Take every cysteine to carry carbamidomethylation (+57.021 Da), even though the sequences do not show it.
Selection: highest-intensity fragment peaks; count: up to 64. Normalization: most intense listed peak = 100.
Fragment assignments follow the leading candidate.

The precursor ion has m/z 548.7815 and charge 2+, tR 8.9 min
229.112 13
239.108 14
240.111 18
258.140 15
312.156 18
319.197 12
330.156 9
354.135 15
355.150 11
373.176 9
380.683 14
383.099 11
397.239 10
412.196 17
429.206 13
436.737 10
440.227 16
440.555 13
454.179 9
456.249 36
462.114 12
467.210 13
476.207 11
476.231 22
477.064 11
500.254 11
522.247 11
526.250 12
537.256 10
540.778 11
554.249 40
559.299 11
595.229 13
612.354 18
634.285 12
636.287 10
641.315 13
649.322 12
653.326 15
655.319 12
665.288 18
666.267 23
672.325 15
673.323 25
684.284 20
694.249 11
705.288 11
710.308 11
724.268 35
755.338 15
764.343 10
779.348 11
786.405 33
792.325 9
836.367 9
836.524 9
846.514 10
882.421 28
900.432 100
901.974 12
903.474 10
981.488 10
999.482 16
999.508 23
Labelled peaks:
mz,ion
319.197,y3 +TAK
456.249,y4 +H
672.325,y6 +DT
900.432,y8 +DI
999.508,y9 +V
500.254,y9 2+
312.156,b3 +PVD
641.315,b6 +IDT
882.421,y8-H2O
981.488,y9-H2O
522.247,b5-H2O
380.683,b7-H2O 2+
Best match: PVDIDTHTAK
Match confidence: secure, 98%
Modified residues: none
Molecular formula: C47H77N13O17
Monoisotopic mass: 1095.5560 Da
Mass error: -6.9 ppm
Explained intensity: 28%
Bond coverage: 6 of 9
Observed mass: 1095.548 Da
Residues whose order the peaks leave open: D5-T6, T8-K10

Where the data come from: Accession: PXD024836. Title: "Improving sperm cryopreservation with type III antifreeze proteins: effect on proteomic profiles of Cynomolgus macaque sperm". Recorded for this sample: organism: Macaca fascicularis; material: sperm. For digestion, trypsin was used. Which instrument? timsTOF Pro.